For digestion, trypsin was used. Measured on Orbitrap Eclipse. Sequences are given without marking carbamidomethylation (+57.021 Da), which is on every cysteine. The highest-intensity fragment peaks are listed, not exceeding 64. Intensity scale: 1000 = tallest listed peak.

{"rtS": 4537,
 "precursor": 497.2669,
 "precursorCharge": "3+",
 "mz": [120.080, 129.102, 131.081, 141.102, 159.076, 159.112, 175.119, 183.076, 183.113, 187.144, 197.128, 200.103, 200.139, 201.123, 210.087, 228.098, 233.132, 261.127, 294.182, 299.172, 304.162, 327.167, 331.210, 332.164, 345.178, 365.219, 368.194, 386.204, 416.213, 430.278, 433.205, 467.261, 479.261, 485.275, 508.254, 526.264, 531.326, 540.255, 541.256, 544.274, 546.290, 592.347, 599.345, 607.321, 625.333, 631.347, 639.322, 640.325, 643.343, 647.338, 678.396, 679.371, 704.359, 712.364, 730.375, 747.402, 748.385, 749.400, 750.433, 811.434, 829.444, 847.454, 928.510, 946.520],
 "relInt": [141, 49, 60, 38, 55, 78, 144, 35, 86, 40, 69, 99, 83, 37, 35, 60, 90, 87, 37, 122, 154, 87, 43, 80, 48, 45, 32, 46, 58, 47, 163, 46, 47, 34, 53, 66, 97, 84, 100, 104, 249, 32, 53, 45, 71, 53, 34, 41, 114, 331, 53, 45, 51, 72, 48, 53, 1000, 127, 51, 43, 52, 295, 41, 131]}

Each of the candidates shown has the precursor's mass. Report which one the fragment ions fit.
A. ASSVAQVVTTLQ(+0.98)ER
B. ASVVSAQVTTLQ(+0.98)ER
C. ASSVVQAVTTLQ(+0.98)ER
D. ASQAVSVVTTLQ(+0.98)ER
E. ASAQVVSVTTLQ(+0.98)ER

The answer is A.

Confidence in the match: 99%
Peak labels:
mz,ion
131.081,a2
159.076,b2
175.119,y1
183.113,internal VT-H2O
200.103,internal AQ
201.123,internal VT
228.098,b3-H2O
299.172,internal VAQ
304.162,y2
327.167,b4-H2O
345.178,b4
386.204,internal SVAQ
416.213,b5
433.205,y3
526.264,b6-H2O
544.274,b6
546.290,y4
625.333,b7-H2O
643.343,b7
647.338,y5
730.375,y6-H2O
748.385,y6
829.444,y7-H2O
847.454,y7
928.510,y8-H2O
946.520,y8